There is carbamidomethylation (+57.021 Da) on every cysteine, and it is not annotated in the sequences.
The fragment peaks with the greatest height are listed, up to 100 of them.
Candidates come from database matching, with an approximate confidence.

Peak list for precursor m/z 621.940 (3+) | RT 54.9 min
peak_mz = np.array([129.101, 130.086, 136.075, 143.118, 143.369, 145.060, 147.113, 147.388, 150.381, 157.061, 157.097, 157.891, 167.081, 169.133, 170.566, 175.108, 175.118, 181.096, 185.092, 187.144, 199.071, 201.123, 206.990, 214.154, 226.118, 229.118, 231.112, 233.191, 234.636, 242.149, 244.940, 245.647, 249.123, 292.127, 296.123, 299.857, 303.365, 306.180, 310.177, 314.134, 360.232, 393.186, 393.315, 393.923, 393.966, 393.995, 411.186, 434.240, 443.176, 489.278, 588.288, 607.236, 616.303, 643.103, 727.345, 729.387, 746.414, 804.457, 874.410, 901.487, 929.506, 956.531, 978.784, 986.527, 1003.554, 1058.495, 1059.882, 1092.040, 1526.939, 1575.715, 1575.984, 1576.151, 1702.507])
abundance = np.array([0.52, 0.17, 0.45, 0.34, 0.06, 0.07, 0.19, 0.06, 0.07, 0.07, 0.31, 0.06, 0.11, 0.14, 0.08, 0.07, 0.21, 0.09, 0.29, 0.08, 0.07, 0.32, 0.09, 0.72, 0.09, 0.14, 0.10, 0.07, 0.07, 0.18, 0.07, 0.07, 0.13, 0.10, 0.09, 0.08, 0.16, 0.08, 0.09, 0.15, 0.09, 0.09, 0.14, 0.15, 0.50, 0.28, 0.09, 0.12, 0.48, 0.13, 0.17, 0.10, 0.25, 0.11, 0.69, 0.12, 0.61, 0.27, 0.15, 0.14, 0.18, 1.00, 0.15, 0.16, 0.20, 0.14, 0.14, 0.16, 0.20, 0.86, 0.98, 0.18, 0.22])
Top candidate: EFSPSEEPSFGMTQYK
Estimated confidence: 90%
Next best: none found
Mods: none
Chemical formula: C83H118N18O29S
Matched intensity: 16%
Observed mass: 1862.798 Da
Residues whose order the peaks leave open: E1-E7, P8-S9, G11-Q14
Fragment ions:
147.11 → y1+
310.18 → y2+
727.35 → y6+
874.41 → y7+
1058.50 → y9+
129.10 → y1-H2O+
130.09 → y1-NH3+
249.12 → a2+
136.08 → Y immonium

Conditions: Sample species: Schistosoma mansoni. Sample conditions: material: esophageal fragment of adult worm; time: adult, 45 days after mouse infection. Cleavage enzyme: trypsin. Data were collected on Q Exactive HF.